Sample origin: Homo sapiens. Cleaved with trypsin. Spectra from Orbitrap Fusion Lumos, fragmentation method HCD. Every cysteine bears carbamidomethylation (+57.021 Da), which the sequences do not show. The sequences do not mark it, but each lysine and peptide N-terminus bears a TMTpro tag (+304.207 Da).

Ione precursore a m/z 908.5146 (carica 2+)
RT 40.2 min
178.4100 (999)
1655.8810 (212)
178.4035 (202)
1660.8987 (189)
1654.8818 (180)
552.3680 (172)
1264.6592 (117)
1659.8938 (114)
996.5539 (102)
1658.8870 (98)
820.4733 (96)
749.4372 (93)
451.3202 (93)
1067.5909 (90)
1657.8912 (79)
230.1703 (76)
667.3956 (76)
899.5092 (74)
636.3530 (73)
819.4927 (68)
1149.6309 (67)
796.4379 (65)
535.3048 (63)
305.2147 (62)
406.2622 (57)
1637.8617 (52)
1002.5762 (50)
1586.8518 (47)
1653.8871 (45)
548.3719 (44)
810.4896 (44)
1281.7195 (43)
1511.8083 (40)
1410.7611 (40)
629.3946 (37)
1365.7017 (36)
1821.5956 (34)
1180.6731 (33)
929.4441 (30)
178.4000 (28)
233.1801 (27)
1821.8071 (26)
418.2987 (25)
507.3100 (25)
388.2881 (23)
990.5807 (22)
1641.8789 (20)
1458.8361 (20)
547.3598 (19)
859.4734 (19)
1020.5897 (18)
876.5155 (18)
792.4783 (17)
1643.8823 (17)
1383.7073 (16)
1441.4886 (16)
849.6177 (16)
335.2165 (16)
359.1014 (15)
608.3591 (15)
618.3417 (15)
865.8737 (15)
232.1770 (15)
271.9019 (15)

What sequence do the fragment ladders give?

For precursor m/z 908.5146 and charge 2+: neutral mass 1815.015 Da.

For the y series, read from the C-terminus and start from water plus a proton (19.018):
y1 451.3202: +432.3024 = K(+304.21)
y2 552.3680: +101.0478 = T
y3 667.3956: +115.0276 = D
y4 796.4379: +129.0423 = E
y6 996.5539: +200.1160 = a gap that could be L/I + S, or T + V
y7 1067.5909: +71.0370 = A
y8 1180.6731: +113.0822 = L/I
y9 1281.7195: +101.0464 = T
y10 1410.7611: +129.0416 = E
Mass difference, last y ion to MH+: 405.26 = T with the terminal +304.21

b ladder, starting at 1.007 for a proton, read from the N-terminus:
b1 406.2622: +405.2549 = T with the terminal +304.21
b2 535.3048: +129.0426 = E
b3 636.3530: +101.0482 = T
b4 749.4372: +113.0842 = L/I
b5 820.4733: +71.0361 = A
b7 1020.5897: +200.1164 = a gap that could be L/I + S, or T + V
b8 1149.6309: +129.0412 = E
b9 1264.6592: +115.0283 = D
b10 1365.7017: +101.0425 = T
From the final b ion to the full peptide (MH+, water subtracted): 432.31 = K(+304.21)

Putting the steps together: TETLA<gap 200.1164>EDTK. This is not a full sequence. Leu and Ile weigh the same, so both are written L.

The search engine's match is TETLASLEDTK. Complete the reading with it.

The gap of 200.1164 is SL, calculated 200.116.
Whole peptide: calculated 1815.012 Da, measured 1815.015.

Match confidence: almost certain
Interpreted peaks: 305.21: whole tag, 406.26: b1, 451.32: y1, 507.31: a2, 535.30: b2, 552.37: y2, 608.36: a3, 618.34: b3-H2O, 636.35: b3, 667.40: y3, 749.44: b4, 792.48: a5, 796.44: y4, 820.47: b5, 899.51: precursor-H2O++, 996.55: y6, 1002.58: b7-H2O, 1020.59: b7, 1067.59: y7, 1149.63: b8, 1180.67: y8, 1264.66: b9, 1281.72: y9, 1365.70: b10, 1410.76: y10